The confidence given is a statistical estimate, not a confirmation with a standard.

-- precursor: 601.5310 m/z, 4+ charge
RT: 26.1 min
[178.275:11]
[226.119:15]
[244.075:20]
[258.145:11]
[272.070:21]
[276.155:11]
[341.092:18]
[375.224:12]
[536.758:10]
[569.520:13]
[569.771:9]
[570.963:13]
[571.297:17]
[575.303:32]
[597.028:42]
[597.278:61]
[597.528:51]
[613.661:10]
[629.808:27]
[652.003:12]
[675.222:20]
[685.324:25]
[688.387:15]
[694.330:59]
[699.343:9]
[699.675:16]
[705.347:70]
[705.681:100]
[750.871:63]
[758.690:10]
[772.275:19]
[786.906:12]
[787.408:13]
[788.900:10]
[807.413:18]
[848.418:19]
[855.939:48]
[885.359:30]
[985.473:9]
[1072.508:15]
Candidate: EC(+57.02)C(+57.02)DKPLLEK(+58.01)SHC(+57.02)IAEVEK (75%)
Neutral mass: 2402.095 Da
Assigned peaks: 258.15 = y2-H2O+, 272.07 = b2-H2O+, 276.16 = y2+, 375.22 = y3+, 536.76 = y9++, 570.96 = y14+++, 571.30 = y14+++ iso1, 575.30 = y5+, 597.03 = p-H2O++++, 597.28 = p-NH3++++, 597.53 = p-NH3++++ iso1, 613.66 = y15+++, 629.81 = y10++, 652.00 = y16+++, 675.22 = b5-H2O+, 685.32 = y11-H2O++, 688.39 = y6+, 694.33 = y11++, 705.35 = y17+++, 705.68 = y17+++ iso1, 750.87 = y12++, 758.69 = y18+++, 772.28 = b6-H2O+, 807.41 = y13++, 848.42 = y7+, 855.94 = y14++, 885.36 = b7-H2O+, 985.47 = y8+, 1072.51 = y9+

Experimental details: Sampled organism(s): Saccharomyces cerevisiae. Sample details: run type: fraction series; material: purified MCM2-7 double hexamer-Sld3/Sld7 protein complex; treatment: BS3 crosslinking; dose: 5 mM BS3; extract: tryptic peptides, size exclusion enriched crosslinked peptides; fraction: SEC fraction 9. Proteins were proteolysed with trypsin. Mass spectrometer: Orbitrap Fusion Lumos.